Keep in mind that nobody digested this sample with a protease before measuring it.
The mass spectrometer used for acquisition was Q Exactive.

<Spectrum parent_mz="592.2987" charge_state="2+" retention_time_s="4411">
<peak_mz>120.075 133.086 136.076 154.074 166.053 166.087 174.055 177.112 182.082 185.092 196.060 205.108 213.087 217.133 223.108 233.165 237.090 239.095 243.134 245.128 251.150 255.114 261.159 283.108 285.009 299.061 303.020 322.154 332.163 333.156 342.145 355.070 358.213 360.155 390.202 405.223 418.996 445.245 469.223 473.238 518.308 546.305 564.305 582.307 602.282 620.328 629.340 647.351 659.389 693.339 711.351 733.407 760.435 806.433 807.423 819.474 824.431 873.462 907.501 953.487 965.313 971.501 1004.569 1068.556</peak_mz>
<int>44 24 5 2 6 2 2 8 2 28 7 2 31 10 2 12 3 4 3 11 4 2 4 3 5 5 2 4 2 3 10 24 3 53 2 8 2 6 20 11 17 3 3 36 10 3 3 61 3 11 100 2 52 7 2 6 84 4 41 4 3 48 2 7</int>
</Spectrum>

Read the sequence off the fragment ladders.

Precursor m/z = 592.2987, charge = 2+, neutral mass = 1182.583 Da.

y series, reading in from the C-terminus, initial value water plus a proton (19.018):
y1 166.053: +147.035 = M(+15.99)
y2 322.154: +156.101 = R
y3 469.223: +147.069 = F
y4 582.307: +113.084 = L/I
y5 711.351: +129.044 = E
y6 824.431: +113.080 = L/I
y7 971.501: +147.070 = F
y8 1068.556: +97.055 = P
The whole peptide (MH+) lies 115.03 above the last y ion, matching D

The b ions, taken from the N-terminus, build up from a proton (1.007):
b2 213.087: +212.080 = a gap that could be D + P
b3 360.155: +147.068 = F
b4 473.238: +113.083 = L/I
b5 602.282: +129.044 = E

Record: peptide DPFLEIFRM[Oxidation], matched; mass 1182.574 Da, calculated. The steps do not tell L from I, so the letters chosen there are not shown by the ladders.

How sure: 0.99
What each peak is: 166.053 (y1); 185.092 (a2); 213.087 (b2); 217.133 (int. PF-28); 233.165 (int. FL-28); 243.134 (int. LE); 245.128 (int. PF); 261.159 (int. FL); 322.154 (y2); 332.163 (a3); 342.145 (b3-18); 358.213 (int. PFL); 360.155 (b3); 390.202 (int. FLE); 405.223 (y3-64); 445.245 (a4); 469.223 (y3); 473.238 (b4); 518.308 (y4-64); 546.305 (int. EIFR); 582.307 (y4); 602.282 (b5); 647.351 (y5-64); 693.339 (y5-18); 711.351 (y5); 760.435 (y6-64); 824.431 (y6); 907.501 (y7-64); 953.487 (y7-18); 971.501 (y7); 1068.556 (y8)